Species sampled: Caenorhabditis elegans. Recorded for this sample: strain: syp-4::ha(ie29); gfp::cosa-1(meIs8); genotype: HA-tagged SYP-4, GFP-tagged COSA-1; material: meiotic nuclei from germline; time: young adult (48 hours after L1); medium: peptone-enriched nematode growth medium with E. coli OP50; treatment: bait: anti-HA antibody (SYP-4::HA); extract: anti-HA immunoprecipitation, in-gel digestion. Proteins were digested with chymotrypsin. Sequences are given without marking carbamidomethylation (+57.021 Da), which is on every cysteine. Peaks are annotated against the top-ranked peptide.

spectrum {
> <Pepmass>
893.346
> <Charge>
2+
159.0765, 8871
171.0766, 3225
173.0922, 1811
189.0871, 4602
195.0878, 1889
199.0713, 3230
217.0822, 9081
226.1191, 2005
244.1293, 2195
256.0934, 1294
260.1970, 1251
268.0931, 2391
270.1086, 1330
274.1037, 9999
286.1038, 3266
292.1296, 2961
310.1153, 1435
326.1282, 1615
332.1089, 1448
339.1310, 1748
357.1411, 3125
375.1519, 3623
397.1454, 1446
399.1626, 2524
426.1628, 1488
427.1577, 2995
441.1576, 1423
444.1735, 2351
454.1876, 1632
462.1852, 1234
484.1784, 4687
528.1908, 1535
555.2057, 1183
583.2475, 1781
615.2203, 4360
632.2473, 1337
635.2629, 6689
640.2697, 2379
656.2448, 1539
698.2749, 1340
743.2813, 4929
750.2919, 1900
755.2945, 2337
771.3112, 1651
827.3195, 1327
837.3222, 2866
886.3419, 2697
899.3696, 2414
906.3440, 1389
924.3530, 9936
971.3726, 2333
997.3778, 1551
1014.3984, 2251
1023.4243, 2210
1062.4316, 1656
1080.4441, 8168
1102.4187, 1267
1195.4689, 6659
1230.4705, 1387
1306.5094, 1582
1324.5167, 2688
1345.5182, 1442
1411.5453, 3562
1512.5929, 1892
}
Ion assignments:
mz,ion
635.2629,y5
750.2919,y6
837.3222,y7
924.3530,y8
1023.4243,y9
1080.4441,y10
1195.4689,y11
1324.5167,y12
1411.5453,y13
1512.5929,y14
159.0765,b2
274.1037,b3
375.1519,b4
462.1852,b5
1345.5182,b14
292.1296,y2-H2O
906.3440,y8-H2O
1062.4316,y10-H2O
1306.5094,y12-H2O
256.0934,b3-H2O
357.1411,b4-H2O
444.1735,b5-H2O
171.0766,internal-TS-H2O
189.0871,internal-TS
195.0878,internal-HG
199.0713,internal-DT-H2O
217.0822,internal-DT
226.1191,internal-GVS-H2O
244.1293,internal-GVS
310.1153,internal-DHG
326.1282,internal-HGM
332.1089,internal-SED
397.1454,internal-SDHG
427.1577,internal-SSDH
441.1576,internal-DHGM
454.1876,internal-HGMQ
Proposed sequence: SADTSEDGVSSDHGMQY - 0.99
Elemental formula: C70H104N20O33S; Calculated monoisotopic mass: 1784.6795 Da; Intensity explained: 67%; From protein: Malectin domain-containing protein (CELE_F44E2.10, Q95QG1); Location: 63-79